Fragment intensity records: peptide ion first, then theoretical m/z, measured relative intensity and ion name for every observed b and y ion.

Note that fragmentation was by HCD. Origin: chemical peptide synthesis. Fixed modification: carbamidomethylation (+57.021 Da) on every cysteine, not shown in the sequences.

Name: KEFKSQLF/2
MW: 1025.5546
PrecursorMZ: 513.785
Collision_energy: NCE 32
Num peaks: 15
166.086 100 y1
258.145 20 b2
279.170 59 y2
310.674 7 b5++
374.703 10 b6++
405.213 88 b3
407.229 7 y3
431.245 41 b7++
494.261 7 y4
533.308 37 b4
622.356 32 y5
748.399 46 b6
769.424 76 y6
861.483 29 b7
898.467 63 y7

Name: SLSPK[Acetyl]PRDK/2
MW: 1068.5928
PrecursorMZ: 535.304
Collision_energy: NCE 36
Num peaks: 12
147.113 4 y1
201.123 59 b2
262.140 2 y2
288.155 11 b3
343.203 6 y5++
391.730 71 y6++
435.246 50 y7++
515.294 61 y4
685.399 16 y5
782.452 100 y6
869.484 65 y7
923.495 1 b8

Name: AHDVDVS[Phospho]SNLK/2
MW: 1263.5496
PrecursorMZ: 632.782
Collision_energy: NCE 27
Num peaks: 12
147.113 16 y1
209.103 100 b2
260.197 4 y2
324.130 44 b3
423.199 14 b4
461.272 9 y4
538.226 14 b5
597.264 14 y10++
628.270 6 y5
842.366 9 y7
941.434 12 y8
1056.461 33 y9

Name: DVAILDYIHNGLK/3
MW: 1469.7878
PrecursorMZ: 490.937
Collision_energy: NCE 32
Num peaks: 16
147.113 15 y1
215.103 93 b2
286.140 33 b3
317.218 7 y3
341.206 7 y6++
422.737 26 y7++
431.261 30 y4
480.251 30 y8++
536.793 78 y9++
568.320 78 y5
593.335 15 y10++
628.854 30 y11++
681.404 48 y6
844.468 52 y7
959.495 100 y8
1072.579 89 y9

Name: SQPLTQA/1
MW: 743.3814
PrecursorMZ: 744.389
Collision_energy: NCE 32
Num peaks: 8
216.098 45 b2
218.114 10 y2
313.151 15 b3
319.161 45 y3
426.235 7 b4
432.245 3 y4
527.282 5 b5
529.298 100 y5

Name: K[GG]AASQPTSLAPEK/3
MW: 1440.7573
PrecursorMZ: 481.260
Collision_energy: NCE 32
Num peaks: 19
147.113 17 y1
236.629 2 b4++
276.155 7 y2
300.659 3 b5++
314.182 13 b2
349.185 1 b6++
373.208 100 y3
385.219 28 b3
399.709 4 b7++
421.735 20 y8++
444.245 40 y4
472.251 15 b4
557.329 16 y5
600.310 57 b5
644.361 63 y6
745.409 24 y7
798.410 2 b7
842.462 27 y8
885.442 2 b8